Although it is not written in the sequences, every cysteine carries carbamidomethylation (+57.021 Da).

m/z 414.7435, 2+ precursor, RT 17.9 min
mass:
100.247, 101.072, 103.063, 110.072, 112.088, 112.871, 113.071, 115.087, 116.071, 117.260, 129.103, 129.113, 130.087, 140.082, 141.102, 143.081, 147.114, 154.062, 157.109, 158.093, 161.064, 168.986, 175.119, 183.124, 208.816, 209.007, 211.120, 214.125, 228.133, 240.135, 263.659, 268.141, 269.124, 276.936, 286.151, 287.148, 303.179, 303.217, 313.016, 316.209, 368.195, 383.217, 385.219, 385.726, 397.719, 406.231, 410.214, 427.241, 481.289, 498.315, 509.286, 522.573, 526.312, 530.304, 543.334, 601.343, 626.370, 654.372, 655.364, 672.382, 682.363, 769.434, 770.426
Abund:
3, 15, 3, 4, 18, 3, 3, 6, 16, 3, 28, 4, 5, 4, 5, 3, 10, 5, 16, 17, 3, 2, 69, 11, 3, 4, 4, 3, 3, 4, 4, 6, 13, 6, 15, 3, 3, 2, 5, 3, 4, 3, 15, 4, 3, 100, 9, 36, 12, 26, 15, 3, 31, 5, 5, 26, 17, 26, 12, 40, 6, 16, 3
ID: RAAQVQR
Probability correct: 99%
Alternatives: none found
Formula: C33H61N15O10; Precursor mass error: -0.2 ppm; Intensity explained: 68%; Cleavages seen: 6 of 6; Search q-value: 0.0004; Source protein: Caveolae-associated protein 3 (CAVIN3, Q969G5); Position in protein: 102-108; Neutral mass: 827.472 Da
Fragment ions: 406.231: prec-NH3^2, 175.119: y1, 672.382: y6, 427.241: b4, 526.312: b5, 601.343: y5, 654.372: b6, 498.315: a5, 112.088: imm R-NH3, 158.093: y1-NH3, 157.109: y1-H2O, 385.219: y3-NH3, 101.072: imm Q, 509.286: b5-NH3, 286.151: y2-NH3, 410.214: b4-NH3, 115.087: int. AA-CO, 530.304: y4, 211.120: b2-NH3, 263.659: b5^2, 129.113: a1, 228.133: int. QV, 303.179: y2, 143.081: int. AA, 214.125: b4^2

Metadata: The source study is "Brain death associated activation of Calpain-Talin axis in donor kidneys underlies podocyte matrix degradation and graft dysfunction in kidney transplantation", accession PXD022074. The sample under study is from Homo sapiens. Digestion was done with trypsin. Instrument for these spectra: Q Exactive HF.